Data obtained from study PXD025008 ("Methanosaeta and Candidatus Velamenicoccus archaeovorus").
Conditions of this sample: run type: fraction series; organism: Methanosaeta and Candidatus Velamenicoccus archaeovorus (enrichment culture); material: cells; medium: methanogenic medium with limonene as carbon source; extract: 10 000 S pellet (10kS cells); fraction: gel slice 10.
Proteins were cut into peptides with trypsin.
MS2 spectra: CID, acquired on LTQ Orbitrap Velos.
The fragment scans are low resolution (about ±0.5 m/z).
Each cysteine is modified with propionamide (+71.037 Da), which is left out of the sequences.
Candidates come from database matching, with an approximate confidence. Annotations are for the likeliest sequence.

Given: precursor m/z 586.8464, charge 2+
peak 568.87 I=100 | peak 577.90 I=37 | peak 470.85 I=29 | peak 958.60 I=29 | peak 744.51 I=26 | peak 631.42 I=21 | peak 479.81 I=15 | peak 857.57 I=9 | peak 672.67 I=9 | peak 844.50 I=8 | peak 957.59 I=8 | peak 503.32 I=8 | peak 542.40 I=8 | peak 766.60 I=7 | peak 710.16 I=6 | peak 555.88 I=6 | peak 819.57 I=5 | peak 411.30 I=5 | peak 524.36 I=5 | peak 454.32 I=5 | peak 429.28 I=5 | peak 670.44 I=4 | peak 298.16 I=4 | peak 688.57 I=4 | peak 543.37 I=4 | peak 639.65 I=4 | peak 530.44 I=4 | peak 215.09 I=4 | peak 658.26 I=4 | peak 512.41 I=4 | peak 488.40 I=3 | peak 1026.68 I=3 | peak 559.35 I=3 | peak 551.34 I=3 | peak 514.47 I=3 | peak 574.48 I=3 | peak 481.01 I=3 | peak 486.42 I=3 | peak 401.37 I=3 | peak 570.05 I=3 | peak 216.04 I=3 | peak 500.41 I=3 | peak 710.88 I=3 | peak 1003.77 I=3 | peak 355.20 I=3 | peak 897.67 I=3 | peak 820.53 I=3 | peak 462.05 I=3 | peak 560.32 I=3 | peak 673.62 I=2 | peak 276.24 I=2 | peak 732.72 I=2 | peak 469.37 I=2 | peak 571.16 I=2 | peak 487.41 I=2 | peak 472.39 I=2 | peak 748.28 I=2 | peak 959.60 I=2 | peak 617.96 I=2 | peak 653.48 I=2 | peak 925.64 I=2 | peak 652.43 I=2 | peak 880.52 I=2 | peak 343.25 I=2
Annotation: {"215.09": "b(2)", "276.24": "y(2)", "298.16": "b(3)-H2O", "401.37": "a(4)", "411.30": "b(4)-H2O", "429.28": "b(4)", "470.85": "y(8)-H2O^2+", "479.81": "y(8)^2+", "503.32": "y(4)", "524.36": "b(5)-H2O", "542.40": "b(5)", "577.90": "precursor-H2O^2+", "631.42": "y(5)", "652.43": "b(6)-H2O", "653.48": "b(6)-NH3", "670.44": "b(6)", "744.51": "y(6)", "857.57": "y(7)", "880.52": "b(8)-NH3", "897.67": "b(8)", "958.60": "y(8)", "959.60": "y(8) 13C", "1026.68": "b(9)"}
Possible peptides:
* LTTLIQNLEK [0.99]
Modified residues: none
Chemical formula: C52H93N13O17
Calculated monoisotopic mass: 1171.6812 Da
Precursor mass error: -2.5 ppm
Matched intensity: 48%
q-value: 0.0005
Precursor neutral mass: 1171.678 Da
Order not fixed by the main ion series: L1-T2, N7-L8